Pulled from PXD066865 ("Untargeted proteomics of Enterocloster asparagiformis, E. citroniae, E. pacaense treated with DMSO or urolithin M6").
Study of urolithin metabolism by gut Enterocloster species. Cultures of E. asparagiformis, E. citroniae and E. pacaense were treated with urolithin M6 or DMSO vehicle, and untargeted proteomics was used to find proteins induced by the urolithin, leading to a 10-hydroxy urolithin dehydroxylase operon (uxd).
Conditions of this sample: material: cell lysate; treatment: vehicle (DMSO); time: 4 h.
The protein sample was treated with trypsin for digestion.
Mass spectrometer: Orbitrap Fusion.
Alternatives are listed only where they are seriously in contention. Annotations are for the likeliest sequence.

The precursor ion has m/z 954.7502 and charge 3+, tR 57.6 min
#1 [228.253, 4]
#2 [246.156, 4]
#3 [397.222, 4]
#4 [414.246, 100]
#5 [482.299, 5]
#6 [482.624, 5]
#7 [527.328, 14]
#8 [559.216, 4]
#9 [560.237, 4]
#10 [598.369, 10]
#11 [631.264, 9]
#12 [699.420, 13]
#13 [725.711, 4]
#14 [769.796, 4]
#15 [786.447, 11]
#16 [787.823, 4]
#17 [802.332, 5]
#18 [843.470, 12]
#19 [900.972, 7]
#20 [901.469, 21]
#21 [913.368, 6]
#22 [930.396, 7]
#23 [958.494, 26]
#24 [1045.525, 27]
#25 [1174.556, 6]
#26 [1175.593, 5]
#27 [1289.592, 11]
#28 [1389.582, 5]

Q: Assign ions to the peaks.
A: y2 (246.156); y4 (414.246); y5 (527.328); y6 (598.369); y7 (699.420); y8 (786.447); y9 (843.470); y10 (958.494); y11 (1045.525); y12 (1174.556); y13 (1289.592); b6 (560.237); b7 (631.264); b9 (802.332); b10 (930.396); y4-NH3 (397.222); b10-NH3 (913.368)

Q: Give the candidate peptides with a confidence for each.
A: AASSDQAGNQSGNAENADESN[+0.9840]GSTAIPAAR (0.99)

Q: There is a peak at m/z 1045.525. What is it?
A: The ion observed at m/z 1045.525 is y11. It represents the last 11 residues (SNGSTAIPAAR), charge 1+.

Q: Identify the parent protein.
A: Rubredoxin (CLOSTASPAR_05409, C0D811, [Clostridium] asparagiforme), residues 475 to 504.

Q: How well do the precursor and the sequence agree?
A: The computed m/z is 954.7505; the error is therefore -0.3 ppm.